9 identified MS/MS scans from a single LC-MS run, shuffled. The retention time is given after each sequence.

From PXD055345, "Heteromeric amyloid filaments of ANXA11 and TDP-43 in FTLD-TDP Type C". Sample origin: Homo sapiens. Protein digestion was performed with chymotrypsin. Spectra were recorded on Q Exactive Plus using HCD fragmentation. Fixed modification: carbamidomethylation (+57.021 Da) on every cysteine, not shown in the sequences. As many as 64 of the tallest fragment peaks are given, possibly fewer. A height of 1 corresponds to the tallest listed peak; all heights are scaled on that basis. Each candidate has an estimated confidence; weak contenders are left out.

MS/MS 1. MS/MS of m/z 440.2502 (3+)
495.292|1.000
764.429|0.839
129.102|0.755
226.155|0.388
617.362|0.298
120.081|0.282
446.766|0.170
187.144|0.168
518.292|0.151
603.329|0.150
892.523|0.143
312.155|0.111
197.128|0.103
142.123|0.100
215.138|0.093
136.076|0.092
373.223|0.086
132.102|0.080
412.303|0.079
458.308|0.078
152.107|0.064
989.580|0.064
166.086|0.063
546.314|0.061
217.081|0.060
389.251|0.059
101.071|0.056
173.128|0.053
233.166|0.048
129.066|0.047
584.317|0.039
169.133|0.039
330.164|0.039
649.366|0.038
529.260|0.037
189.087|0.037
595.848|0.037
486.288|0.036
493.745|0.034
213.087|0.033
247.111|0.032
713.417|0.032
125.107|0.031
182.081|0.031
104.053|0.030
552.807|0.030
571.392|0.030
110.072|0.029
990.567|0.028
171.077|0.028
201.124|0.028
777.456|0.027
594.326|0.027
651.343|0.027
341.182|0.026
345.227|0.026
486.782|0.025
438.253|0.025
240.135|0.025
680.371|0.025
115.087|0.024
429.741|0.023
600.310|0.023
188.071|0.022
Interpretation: LTDPKFVERTL (near certain)
Peak labels: 120.081 immonium F, 132.102 y1, 187.144 a2, 189.087 internal TD-CO, 197.128 b2-H2O, 213.087 internal DP, 215.138 b2, 217.081 internal TD, 226.155 internal PK, 312.155 b3-H2O, 330.164 b3, 341.182 internal DPK, 373.223 internal PKF, 389.251 y3, 438.253 y7-NH3++, 446.766 y7++, 486.288 y8-H2O++, 486.782 y8-NH3++, 495.292 y8++, 518.292 y4, 552.807 y9++, 594.326 b10++, 603.329 y10++, 617.362 y5, 764.429 y6, 892.523 y7, 989.580 y8
Retention time: 63.0 min

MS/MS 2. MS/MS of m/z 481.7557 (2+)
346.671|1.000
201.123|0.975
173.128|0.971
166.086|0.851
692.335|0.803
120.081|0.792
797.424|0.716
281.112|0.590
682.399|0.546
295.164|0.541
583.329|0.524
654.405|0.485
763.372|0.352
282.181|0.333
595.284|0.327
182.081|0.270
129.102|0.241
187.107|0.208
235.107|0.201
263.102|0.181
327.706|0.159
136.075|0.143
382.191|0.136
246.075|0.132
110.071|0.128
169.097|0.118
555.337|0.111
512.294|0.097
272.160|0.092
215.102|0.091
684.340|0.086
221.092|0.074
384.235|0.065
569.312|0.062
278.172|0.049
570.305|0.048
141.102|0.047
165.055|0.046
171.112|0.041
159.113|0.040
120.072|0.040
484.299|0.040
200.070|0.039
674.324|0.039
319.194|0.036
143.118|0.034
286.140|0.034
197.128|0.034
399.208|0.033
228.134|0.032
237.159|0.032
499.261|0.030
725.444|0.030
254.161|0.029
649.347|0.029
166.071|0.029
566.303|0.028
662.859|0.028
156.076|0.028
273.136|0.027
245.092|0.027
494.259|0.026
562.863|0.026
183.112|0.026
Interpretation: LNRGAAVDF (near certain)
Peak labels: 120.081 immonium F, 166.086 y1, 228.134 b2, 263.102 y2-H2O, 281.112 y2, 286.140 internal AVD, 384.235 b3, 399.208 internal NRGA, 484.299 a5, 512.294 b5, 555.337 a6, 566.303 b6-NH3, 583.329 b6, 654.405 a7, 682.399 b7, 797.424 b8
Retention time: 46.2 min

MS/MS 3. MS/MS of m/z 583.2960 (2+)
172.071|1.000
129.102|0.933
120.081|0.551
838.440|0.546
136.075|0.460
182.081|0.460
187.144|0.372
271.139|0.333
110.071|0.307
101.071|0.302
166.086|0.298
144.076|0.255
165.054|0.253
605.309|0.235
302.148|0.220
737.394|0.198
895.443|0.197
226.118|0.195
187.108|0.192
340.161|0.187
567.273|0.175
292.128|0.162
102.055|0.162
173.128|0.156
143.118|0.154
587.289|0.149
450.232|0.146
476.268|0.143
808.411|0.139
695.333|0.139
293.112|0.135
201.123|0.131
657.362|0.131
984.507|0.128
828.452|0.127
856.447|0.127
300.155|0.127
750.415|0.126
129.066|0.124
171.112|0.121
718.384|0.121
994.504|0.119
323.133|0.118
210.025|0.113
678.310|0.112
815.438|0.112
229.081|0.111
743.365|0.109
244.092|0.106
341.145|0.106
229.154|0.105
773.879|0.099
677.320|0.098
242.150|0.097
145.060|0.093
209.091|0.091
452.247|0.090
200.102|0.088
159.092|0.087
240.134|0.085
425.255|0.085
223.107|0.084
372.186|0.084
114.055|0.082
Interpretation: (+42.01)-ADVTARSLQY (near certain)
Peak labels: 101.071 immonium Q, 114.055 b1, 136.075 immonium Y, 182.081 y1, 229.081 b2, 292.128 y2-H2O, 293.112 y2-NH3, 300.155 a3, 372.186 b7++, 737.394 y6, 743.365 b7, 828.452 a8, 838.440 y7, 856.447 b8, 984.507 b9
Retention time: 69.5 min

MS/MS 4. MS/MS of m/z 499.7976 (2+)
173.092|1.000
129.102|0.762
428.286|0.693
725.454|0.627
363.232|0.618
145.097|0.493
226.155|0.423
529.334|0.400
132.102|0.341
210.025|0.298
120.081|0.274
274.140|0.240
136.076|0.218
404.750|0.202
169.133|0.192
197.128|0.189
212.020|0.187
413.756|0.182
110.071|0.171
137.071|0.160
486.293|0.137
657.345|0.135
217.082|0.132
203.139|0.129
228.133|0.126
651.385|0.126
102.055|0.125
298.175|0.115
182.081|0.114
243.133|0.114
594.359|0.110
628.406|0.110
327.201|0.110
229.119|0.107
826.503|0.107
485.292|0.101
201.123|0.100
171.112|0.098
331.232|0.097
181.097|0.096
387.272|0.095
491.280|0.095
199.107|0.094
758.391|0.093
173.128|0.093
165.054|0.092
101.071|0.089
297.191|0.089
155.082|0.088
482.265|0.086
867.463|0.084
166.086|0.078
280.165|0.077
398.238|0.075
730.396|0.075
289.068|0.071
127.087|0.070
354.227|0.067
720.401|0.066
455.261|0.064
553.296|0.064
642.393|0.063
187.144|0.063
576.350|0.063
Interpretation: TATPVTPKAL (near certain)
Peak labels: 132.102 y1, 145.097 a2, 155.082 b2-H2O, 169.133 internal PV-CO, 171.112 internal TP-CO, 173.092 b2, 173.128 internal VT-CO, 181.097 internal TP-H2O, 197.128 internal PV, 199.107 internal TP, 201.123 internal VT, 203.139 y2, 226.155 internal PK, 274.140 b3, 280.165 internal TPV-H2O, 297.191 internal PKA, 298.175 internal TPV, 327.201 internal TPK, 331.232 y3, 354.227 y7-H2O++, 363.232 y7++, 398.238 internal TPKA, 404.750 y8-H2O++, 413.756 y8++, 428.286 y4, 491.280 precursor-NH3++, 529.334 y5, 553.296 b6-H2O, 594.359 internal PVTPKA, 628.406 y6, 725.454 y7, 826.503 y8
Retention time: 45.0 min

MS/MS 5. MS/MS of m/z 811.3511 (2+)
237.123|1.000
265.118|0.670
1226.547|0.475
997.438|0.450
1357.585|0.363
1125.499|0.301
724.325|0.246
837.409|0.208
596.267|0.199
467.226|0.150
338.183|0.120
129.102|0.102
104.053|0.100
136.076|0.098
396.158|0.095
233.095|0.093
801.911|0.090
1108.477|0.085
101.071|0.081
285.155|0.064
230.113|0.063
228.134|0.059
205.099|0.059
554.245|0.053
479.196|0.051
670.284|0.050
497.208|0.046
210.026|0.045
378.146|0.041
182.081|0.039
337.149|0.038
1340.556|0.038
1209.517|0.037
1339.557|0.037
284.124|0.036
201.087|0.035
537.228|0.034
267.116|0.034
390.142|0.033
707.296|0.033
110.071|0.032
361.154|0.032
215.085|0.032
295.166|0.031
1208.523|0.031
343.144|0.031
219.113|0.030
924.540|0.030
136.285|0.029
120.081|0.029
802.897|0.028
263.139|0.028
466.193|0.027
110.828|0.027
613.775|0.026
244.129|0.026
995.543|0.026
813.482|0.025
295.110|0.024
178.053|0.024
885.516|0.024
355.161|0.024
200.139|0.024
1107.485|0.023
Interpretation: TYMTQCLQEERY (near certain)
Peak labels: 101.071 immonium Q, 104.053 immonium M, 136.076 immonium Y, 182.081 y1, 205.099 internal MT-CO, 215.085 internal MT-H2O, 230.113 internal TQ, 233.095 internal MT, 237.123 a2, 265.118 b2, 267.116 internal YM-CO, 295.110 internal YM, 338.183 y2, 343.144 internal MTQ-H2O, 361.154 internal MTQ, 378.146 b3-H2O, 390.142 internal TQC, 396.158 b3, 467.226 y3, 479.196 b4-H2O, 497.208 b4, 554.245 y8-H2O++, 596.267 y4, 613.775 y9++, 707.296 y5-NH3, 724.325 y5, 837.409 y6, 997.438 y7, 1107.485 y8-H2O, 1108.477 y8-NH3, 1125.499 y8, 1209.517 y9-NH3, 1226.547 y9, 1340.556 y10-NH3, 1357.585 y10
Retention time: 62.3 min

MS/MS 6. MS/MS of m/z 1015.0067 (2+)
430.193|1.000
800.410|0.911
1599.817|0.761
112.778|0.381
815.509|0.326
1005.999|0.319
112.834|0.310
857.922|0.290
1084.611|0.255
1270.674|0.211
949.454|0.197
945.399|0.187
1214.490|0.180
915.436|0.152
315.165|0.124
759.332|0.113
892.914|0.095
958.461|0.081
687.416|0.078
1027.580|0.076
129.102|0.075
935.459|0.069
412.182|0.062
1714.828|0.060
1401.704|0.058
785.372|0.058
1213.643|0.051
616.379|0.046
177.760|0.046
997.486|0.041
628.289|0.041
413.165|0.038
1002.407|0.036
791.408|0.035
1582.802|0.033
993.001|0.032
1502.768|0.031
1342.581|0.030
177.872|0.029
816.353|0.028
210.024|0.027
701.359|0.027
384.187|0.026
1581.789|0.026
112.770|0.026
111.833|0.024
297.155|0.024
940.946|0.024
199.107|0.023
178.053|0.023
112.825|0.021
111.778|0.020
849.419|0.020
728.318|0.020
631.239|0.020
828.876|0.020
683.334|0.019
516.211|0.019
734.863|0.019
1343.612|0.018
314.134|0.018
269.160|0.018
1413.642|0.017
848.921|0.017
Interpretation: KADDPTMGEGPDKARSQLL (near certain)
Peak labels: 199.107 internal PT, 297.155 b3-H2O, 314.134 internal DPT, 315.165 b3, 412.182 b4-H2O, 413.165 b4-NH3, 430.193 b4, 516.211 internal PTMGE, 616.379 y5, 628.289 b6, 687.416 y6, 701.359 y13++, 759.332 b7, 785.372 b15++, 791.408 y15-H2O++, 800.410 y15++, 815.509 y7, 816.353 b8, 828.876 b16++, 848.921 y16-H2O++, 849.419 y16-NH3++, 857.922 y16++, 892.914 b17++, 915.436 y17++, 940.946 b18-NH3++, 945.399 b9, 949.454 b18++, 1002.407 b10, 1005.999 precursor-H2O++, 1027.580 y9, 1084.611 y10, 1213.643 y11, 1214.490 b12, 1270.674 y12, 1342.581 b13, 1401.704 y13, 1413.642 b14, 1502.768 y14, 1581.789 y15-H2O, 1582.802 y15-NH3, 1599.817 y15, 1714.828 y16
Retention time: 49.6 min

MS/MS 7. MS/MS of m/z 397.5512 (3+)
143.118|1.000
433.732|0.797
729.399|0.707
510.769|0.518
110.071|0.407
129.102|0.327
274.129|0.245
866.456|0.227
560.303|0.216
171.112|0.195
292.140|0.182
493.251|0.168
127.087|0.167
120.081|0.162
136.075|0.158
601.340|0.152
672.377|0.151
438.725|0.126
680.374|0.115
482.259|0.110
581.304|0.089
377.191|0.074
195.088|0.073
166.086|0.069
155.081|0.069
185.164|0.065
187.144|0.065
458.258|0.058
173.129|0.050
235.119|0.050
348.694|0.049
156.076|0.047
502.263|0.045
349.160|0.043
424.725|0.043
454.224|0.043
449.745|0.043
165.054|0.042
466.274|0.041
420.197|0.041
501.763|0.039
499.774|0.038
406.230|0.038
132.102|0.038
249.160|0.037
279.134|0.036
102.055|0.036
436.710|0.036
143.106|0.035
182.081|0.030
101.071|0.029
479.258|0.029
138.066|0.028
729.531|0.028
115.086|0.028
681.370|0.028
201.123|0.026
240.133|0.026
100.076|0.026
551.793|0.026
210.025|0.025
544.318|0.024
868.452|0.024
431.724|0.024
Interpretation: AVGPHGAGQRAGL (near certain)
Peak labels: 101.071 immonium Q, 110.071 immonium H, 127.087 internal GP-CO, 132.102 y1, 143.118 a2, 155.081 internal GP, 171.112 b2, 195.088 internal HG, 235.119 internal PH, 292.140 internal GPH, 349.160 internal GPHG, 420.197 internal PHGAG, 433.732 y9++, 482.259 y10++, 493.251 b11-NH3++, 501.763 b11++, 502.263 b11++ iso1, 510.769 y11++, 544.318 y5, 551.793 y12-NH3++, 560.303 y12++, 601.340 y6, 672.377 y7, 729.399 y8, 866.456 y9
Retention time: 21.1 min

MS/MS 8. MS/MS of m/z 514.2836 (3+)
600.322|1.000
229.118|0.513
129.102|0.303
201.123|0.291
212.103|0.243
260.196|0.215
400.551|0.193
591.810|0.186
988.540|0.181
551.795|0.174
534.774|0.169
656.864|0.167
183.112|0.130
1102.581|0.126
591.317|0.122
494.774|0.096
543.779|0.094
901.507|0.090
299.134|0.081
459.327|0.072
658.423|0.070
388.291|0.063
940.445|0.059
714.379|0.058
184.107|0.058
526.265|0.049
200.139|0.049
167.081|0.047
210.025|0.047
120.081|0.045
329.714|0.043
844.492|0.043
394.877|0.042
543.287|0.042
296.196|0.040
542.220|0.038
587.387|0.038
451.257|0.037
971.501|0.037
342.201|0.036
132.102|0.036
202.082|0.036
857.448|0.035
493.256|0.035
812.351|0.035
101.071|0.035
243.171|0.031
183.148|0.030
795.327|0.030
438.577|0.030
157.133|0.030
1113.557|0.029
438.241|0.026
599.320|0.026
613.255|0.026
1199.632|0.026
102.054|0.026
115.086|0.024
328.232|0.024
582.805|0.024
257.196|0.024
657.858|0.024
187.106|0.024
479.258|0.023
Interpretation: LDLPNSGGEAQAKKL (near certain)
Peak labels: 101.071 immonium Q, 102.054 immonium E, 132.102 y1, 184.107 internal PN-CO, 200.139 internal AK, 201.123 a2, 202.082 internal NS, 212.103 internal PN, 229.118 b2, 243.171 y2-NH3, 257.196 internal KK, 260.196 y2, 299.134 internal PNS, 328.232 internal AKK, 329.714 y6++, 342.201 b3, 388.291 y3, 400.551 y12+++, 438.241 y13+++, 438.577 y13+++ iso1, 451.257 y9++, 459.327 y4, 494.774 y10++, 542.220 internal PNSGGE, 543.287 y11-NH3++, 551.795 y11++, 587.387 y5, 591.317 y12-H2O++, 591.810 y12-NH3++, 600.322 y12++, 656.864 y13++, 658.423 y6, 714.379 y14++, 844.492 y8, 901.507 y9, 988.540 y10, 1102.581 y11, 1199.632 y12
Retention time: 49.4 min

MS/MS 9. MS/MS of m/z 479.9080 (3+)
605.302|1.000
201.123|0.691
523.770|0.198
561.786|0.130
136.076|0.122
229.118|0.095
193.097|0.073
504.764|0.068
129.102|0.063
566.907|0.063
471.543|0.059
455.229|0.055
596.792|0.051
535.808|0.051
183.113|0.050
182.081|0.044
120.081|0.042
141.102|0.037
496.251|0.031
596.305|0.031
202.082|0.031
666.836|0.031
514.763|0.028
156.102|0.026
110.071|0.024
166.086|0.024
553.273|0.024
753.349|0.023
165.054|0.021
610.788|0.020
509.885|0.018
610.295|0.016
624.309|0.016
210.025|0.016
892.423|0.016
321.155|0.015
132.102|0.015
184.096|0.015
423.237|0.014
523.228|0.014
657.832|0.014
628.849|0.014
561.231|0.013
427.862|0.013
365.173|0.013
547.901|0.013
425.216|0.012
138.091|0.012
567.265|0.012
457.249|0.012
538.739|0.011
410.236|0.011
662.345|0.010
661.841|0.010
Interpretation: DLSNVREQASRY (near certain)
Peak labels: 136.076 immonium Y, 182.081 y1, 201.123 a2, 202.082 internal SN, 229.118 b2, 321.155 y2-NH3, 425.216 y3, 455.229 y7++, 457.249 internal SNVR, 496.251 y4, 504.764 y8++, 553.273 y9-NH3++, 561.786 y9++, 596.792 y10-NH3++, 605.302 y10++, 624.309 y5, 661.841 y11++, 662.345 y11++ iso1, 753.349 y6, 892.423 y7-NH3
Retention time: 44.5 min